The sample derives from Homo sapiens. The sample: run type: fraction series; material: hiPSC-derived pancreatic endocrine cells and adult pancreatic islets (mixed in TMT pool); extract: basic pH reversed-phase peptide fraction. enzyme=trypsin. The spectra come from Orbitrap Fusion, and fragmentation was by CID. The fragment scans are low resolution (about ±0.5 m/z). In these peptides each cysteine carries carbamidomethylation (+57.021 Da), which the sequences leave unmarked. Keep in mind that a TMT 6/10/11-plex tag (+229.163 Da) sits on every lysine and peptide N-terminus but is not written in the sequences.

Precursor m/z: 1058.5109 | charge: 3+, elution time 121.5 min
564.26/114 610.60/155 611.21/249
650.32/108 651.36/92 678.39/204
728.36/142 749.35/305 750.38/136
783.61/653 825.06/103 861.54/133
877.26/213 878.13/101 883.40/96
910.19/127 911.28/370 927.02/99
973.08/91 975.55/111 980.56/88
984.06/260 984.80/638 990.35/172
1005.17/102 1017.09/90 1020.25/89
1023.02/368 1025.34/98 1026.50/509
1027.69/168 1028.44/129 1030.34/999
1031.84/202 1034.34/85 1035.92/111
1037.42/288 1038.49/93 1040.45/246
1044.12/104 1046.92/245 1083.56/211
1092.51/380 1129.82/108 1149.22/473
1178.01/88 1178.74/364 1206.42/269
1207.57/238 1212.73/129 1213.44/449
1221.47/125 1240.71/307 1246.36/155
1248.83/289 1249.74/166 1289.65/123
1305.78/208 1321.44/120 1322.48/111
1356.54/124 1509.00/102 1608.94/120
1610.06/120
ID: LRNDTFEDTEDTWDSELQANTSK (very high, 99%)
Modified residues: only the fixed ones | Monoisotopic mass: 3172.5202 Da | Precursor error: -2.9 ppm | Cleavages seen: 10 of 22 | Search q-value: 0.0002 | Order taken from the database: L1-D4, T5-D8, T9-D11, T12-D14, S15-E16, S22-K23
Peak assignments:
564.26/114[y3] 610.60/155[b8++] 611.21/249[?]
650.32/108[?] 651.36/92[?] 678.39/204[y4]
728.36/142[b4] 749.35/305[y5] 750.38/136[y5 13C]
783.61/653[b11++] 825.06/103[?] 861.54/133[?]
877.26/213[y6] 878.13/101[y6 13C] 883.40/96[?]
910.19/127[?] 911.28/370[?] 927.02/99[y14++ or b13++]
973.08/91[?] 975.55/111[b14-H2O++] 980.56/88[?]
984.06/260[?] 984.80/638[b14++] 990.35/172[y7]
1005.17/102[?] 1017.09/90[?] 1020.25/89[?]
1023.02/368[?] 1025.34/98[?] 1026.50/509[?]
1027.69/168[?] 1028.44/129[?] 1030.34/999[?]
1031.84/202[?] 1034.34/85[?] 1035.92/111[?]
1037.42/288[?] 1038.49/93[?] 1040.45/246[?]
1044.12/104[?] 1046.92/245[?] 1083.56/211[b16-H2O++]
1092.51/380[b16++] 1129.82/108[?] 1149.22/473[b17++]
1178.01/88[?] 1178.74/364[?] 1206.42/269[y9]
1207.57/238[y9 13C] 1212.73/129[?] 1213.44/449[b18++]
1221.47/125[?] 1240.71/307[?] 1246.36/155[?]
1248.83/289[b19++] 1249.74/166[?] 1289.65/123[?]
1305.78/208[b20++] 1321.44/120[b9 or y10] 1322.48/111[?]
1356.54/124[b21++] 1509.00/102[?] 1608.94/120[?]
1610.06/120[?]